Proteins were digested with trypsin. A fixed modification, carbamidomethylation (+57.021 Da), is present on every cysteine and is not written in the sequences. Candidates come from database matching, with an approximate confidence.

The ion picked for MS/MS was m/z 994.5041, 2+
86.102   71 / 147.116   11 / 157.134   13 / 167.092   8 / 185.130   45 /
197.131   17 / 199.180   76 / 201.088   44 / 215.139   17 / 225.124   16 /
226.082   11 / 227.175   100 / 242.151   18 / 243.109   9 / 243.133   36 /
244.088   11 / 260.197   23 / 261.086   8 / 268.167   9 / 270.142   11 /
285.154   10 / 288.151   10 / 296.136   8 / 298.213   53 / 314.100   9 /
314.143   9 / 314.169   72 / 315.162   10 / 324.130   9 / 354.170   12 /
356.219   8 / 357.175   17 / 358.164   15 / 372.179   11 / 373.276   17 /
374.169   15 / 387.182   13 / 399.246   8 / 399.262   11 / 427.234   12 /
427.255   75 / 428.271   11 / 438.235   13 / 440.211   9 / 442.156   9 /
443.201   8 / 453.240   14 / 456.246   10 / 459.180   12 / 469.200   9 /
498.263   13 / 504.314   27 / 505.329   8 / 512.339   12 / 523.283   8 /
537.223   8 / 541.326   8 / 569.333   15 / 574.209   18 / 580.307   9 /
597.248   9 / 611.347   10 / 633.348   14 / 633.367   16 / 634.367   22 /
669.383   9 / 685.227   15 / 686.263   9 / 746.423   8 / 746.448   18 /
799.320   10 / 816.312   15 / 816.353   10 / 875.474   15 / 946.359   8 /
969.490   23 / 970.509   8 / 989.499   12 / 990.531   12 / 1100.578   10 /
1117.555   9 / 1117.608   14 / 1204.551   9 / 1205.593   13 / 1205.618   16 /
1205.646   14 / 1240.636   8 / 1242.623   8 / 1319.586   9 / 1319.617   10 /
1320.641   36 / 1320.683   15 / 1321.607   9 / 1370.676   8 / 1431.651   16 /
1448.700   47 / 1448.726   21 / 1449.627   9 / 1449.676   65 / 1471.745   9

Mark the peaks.
199.180 a2, 227.175 b2, 260.197 y2, 298.213 b3, 314.169 int LAE, 357.175 int NEI, 358.164 int IED, 372.179 int EIE, 373.276 y3, 399.262 a4, 427.255 b4, 459.180 int SQNE, 504.314 y4, 633.367 y5, 669.383 b6, 746.448 y6, 875.474 y7, 1100.578 y9-17, 1117.608 y9, 1431.651 y12-17, 1448.700 y12

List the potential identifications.
ILAEIEDSQNEIEMLLK
Reliability: firm

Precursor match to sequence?
Compared with the calculated m/z (994.5165), the error amounts to -12.4 ppm.

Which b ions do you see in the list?
b2, b3, b4 and b6.

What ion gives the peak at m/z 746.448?
The peak at m/z 746.448 is assigned to y6, which represents the last 6 residues (IEMLLK), charge 1+.